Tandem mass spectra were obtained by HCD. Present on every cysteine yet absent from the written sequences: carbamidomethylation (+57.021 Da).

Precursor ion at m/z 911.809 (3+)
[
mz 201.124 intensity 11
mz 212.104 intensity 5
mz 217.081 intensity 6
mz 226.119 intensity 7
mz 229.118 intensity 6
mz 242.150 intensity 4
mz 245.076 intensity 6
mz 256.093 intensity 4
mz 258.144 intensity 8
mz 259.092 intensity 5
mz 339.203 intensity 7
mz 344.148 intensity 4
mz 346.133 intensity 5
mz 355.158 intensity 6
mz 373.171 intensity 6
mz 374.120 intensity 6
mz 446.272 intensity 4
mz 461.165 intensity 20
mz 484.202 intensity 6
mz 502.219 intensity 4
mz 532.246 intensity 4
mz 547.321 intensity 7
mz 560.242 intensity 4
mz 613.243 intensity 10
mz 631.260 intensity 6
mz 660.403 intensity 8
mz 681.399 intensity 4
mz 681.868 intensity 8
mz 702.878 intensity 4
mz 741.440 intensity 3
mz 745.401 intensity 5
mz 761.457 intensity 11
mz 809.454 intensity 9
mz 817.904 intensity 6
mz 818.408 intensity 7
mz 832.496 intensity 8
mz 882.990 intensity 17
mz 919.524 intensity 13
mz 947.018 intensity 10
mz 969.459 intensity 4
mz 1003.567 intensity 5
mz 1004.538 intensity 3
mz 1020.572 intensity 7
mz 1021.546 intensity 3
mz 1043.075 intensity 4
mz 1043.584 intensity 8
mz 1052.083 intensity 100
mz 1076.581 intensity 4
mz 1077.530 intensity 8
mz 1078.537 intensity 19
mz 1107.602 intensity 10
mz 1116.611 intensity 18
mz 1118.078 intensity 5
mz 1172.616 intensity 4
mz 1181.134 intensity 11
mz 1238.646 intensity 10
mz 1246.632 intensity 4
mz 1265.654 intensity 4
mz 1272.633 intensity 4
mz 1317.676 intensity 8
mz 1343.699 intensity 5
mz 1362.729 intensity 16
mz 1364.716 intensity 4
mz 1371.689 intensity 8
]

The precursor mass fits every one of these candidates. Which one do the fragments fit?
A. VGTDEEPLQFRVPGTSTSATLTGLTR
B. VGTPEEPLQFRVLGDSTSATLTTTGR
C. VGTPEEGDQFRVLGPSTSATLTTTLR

It's A: VGTDEEPLQFRVPGTSTSATLTGLTR. Matched ions (b and y): 27 for A, 3 for B and 3 for C.

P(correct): 99%
Matched peaks:
* 217.081 = internal TD
* 242.150 = internal LQ
* 245.076 = internal DE
* 258.144 = b3
* 259.092 = internal EE
* 339.203 = internal PLQ
* 355.158 = b4-H2O
* 373.171 = b4
* 374.120 = internal DEE
* 446.272 = y4
* 484.202 = b5-H2O
* 502.219 = b5
* 547.321 = y5
* 613.243 = b6-H2O
* 631.260 = b6
* 660.403 = y6
* 681.868 = y14 2+
* 741.440 = internal PLQFRV
* 761.457 = y7
* 809.454 = y16 2+
* 832.496 = y8
* 882.990 = y17 2+
* 919.524 = y9
* 947.018 = y18 2+
* 969.459 = b9
* 1003.567 = y19 2+
* 1020.572 = y10
* 1043.075 = y20-H2O 2+
* 1043.584 = y20-NH3 2+
* 1052.083 = y20 2+
* 1107.602 = y11
* 1116.611 = y21 2+
* 1172.616 = y22-NH3 2+
* 1181.134 = y22 2+
* 1238.646 = y23 2+
* 1265.654 = y13
* 1272.633 = b11
* 1317.676 = y25 2+
* 1343.699 = a12
* 1362.729 = y14
* 1371.689 = b12